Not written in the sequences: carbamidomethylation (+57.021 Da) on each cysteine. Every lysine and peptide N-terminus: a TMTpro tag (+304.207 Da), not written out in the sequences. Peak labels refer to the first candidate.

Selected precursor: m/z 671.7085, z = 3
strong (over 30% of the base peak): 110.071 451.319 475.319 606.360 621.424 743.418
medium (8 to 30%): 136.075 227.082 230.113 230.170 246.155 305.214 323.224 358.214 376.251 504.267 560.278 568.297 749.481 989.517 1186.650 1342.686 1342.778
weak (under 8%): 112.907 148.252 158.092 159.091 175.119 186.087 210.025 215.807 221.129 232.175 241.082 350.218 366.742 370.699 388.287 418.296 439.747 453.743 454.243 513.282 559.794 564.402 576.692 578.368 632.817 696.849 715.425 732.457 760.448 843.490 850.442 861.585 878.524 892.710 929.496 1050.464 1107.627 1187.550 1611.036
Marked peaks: 451.319 is y1 | 564.402 is y2 | 621.424 is y3 | 749.481 is y4 | 878.524 is y5 | 1107.627 is y7 | 376.251 is b1 | 475.319 is b2 | 606.360 is b3 | 743.418 is b4 | 453.743 is b5++ | 504.267 is b6++ | 568.297 is b7++ | 632.817 is b8++ | 696.849 is b9++ | 732.457 is y4-NH3 | 989.517 is b6-H2O | 578.368 is a3 | 715.425 is a4 | 158.092 is internal QG-CO | 186.087 is internal QG | 230.113 is internal TQ | 110.071 is H immonium | 136.075 is Y immonium | 305.214 is tag ion | 454.243 is b5++ 13C
Best match: AVMHYTQEQGIK
Conf.: 99%
Could also be: none
Mods: only the fixed ones
Calculated monoisotopic mass: 2012.1010 Da
Mass error: +1.3 ppm
Matched intensity: 73%
Bond coverage: 11 of 11
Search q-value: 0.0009
Measured neutral mass: 2012.104 Da

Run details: Digest: trypsin. For these measurements the instrument was Orbitrap Exploris 480. Fragments with a clear isotope pattern were recalculated as singly charged ions.